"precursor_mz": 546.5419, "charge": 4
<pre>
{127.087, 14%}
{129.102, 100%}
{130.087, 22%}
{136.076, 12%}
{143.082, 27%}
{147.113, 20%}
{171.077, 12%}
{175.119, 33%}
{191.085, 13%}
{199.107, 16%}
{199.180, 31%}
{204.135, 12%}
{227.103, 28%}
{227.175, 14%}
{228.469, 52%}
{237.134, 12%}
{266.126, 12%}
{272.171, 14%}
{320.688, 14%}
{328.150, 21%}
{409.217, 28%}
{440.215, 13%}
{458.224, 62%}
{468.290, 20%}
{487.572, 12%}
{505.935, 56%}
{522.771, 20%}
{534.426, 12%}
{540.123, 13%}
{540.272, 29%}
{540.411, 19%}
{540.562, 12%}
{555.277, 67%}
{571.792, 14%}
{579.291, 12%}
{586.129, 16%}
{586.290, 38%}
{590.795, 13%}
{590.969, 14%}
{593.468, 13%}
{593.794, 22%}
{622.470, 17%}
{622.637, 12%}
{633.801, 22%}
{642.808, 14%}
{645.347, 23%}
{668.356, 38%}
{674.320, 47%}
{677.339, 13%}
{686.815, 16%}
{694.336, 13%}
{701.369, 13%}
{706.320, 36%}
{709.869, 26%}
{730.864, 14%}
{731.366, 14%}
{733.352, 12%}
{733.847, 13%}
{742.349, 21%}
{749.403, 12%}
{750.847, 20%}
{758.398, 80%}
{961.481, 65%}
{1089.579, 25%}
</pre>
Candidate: KEAEPIPETVKPEEKETTK
Match confidence: fairly confident, 90%
Could also be: n/a
Modified residues: none
Calculated monoisotopic mass: 2182.1369 Da
Matched intensity: 40%
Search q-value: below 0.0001
Source protein: Mediator of RNA polymerase II transcription subunit 6 (MED6, O75586)
Protein's organism: Homo sapiens
Measured neutral mass: 2182.138 Da
Marked peaks: 129.102 is y1-18, 130.087 is y1-17, 147.113 is y1, 328.150 is int PET, 440.215 is b4-18, 458.224 is b4, 505.935 is y13^3+, 555.277 is b5, 645.347 is y11^2+, 668.356 is b6, 709.869 is y12^2+, 758.398 is y13^2+, 961.481 is y8, 1089.579 is y9

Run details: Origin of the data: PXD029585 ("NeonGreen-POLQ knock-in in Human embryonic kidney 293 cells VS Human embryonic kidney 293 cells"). Sampled organism(s): Homo sapiens. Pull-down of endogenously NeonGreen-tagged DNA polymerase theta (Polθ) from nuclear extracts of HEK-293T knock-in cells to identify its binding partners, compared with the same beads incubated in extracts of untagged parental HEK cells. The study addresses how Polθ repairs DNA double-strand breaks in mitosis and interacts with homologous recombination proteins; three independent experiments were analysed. Sample conditions: strain: HEK-293T; material: nuclear extract; extract: mNeonGreen-Trap immunoprecipitation. Protease for the digest: trypsin. Instrument: Orbitrap Exploris 480, HCD.